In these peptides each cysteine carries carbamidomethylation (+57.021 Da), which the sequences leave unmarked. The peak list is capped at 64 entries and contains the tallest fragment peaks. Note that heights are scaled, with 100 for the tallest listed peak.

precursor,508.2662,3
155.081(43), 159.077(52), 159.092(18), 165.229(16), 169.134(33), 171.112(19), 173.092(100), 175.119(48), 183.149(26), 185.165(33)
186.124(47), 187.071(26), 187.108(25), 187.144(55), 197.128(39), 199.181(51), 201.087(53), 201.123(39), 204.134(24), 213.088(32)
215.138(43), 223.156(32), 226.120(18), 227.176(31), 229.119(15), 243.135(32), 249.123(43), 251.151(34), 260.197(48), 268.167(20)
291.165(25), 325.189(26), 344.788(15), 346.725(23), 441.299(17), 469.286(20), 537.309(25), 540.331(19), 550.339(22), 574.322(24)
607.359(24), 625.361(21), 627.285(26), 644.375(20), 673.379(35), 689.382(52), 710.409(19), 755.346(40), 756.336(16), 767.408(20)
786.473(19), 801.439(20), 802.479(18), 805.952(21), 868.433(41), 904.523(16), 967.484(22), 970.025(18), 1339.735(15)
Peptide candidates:
1) AELLEVLQDAHER (99%)
Monoisotopic mass: 1521.7787 Da
Mass error: -1.3 ppm
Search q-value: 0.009
Source protein: Magnesium and cobalt efflux protein CorC (corC, Q1LR90)
Residues: 38-50
Precursor neutral mass: 1521.777 Da
Stretches of unproven order: A1-E2, L3-E5, D9-E12
Ion assignments: {"a2": 173.092, "y1": 175.119, "b2": 201.087, "y5": 627.285, "y6": 755.346, "y7": 868.433, "y8": 967.484}

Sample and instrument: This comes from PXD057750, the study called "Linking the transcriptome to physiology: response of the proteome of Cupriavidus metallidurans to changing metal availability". Species sampled: Cupriavidus metallidurans CH34. Experimental condition: medium: Tris-buffered mineral salt medium with sodium gluconate. Digestion was done with trypsin. The peptide ions were fragmented by HCD; the mass spectrometer was Orbitrap Exploris 480.